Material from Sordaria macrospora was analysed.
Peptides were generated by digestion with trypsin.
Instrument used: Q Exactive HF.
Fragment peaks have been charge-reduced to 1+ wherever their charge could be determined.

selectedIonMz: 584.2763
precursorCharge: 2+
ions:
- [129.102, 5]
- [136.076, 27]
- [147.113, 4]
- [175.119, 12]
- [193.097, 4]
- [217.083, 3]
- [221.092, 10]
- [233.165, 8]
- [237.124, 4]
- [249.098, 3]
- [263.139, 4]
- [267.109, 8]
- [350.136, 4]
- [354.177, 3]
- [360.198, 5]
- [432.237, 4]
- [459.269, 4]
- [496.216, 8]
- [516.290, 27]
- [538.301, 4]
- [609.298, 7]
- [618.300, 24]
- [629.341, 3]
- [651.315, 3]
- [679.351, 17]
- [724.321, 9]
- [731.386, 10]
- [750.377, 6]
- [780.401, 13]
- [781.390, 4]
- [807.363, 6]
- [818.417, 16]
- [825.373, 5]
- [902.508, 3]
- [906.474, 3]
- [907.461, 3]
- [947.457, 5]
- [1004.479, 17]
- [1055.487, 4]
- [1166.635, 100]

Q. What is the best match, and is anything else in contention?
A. YGESLGEAWR - 0.99

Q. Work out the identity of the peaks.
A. 175.119 -> y1, 432.237 -> y3, 618.300 -> y5, 731.386 -> y6, 818.417 -> y7, 947.457 -> y8, 1004.479 -> y9, 221.092 -> b2, 350.136 -> b3, 193.097 -> a2, 136.076 -> imm(Y)